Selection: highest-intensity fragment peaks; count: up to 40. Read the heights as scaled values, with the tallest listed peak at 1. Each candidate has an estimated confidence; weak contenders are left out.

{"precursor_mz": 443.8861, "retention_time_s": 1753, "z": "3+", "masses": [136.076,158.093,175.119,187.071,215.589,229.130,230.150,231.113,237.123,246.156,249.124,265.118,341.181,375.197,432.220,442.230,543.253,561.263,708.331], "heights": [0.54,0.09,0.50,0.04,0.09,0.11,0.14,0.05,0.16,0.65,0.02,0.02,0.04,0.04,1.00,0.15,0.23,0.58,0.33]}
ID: TKTYQFEGEAR
Chance of being right: 99%
Also possible: n/a
Modified residues: none; Formula: C58H88N16O20; Intensity explained: 93%; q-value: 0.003; Measured neutral mass: 1328.636 Da
Explained peaks:
136.076	imm. Y
158.093	y(1)-NH3
175.119	y(1)
187.071	internal-EG
229.130	y(2)-NH3
230.150	b(2)
237.123	internal-TY-CO
246.156	y(2)
265.118	internal-TY
375.197	y(3)
432.220	y(4)
543.253	y(5)-H2O
561.263	y(5)
708.331	y(6)

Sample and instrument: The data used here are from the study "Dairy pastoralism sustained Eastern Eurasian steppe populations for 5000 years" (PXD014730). Recorded for this sample: organism: Homo sapiens (ancient); material: dental calculus; extract: demineralized, SP3 protein extraction. The protease used was trypsin. MS instrument: Q Exactive.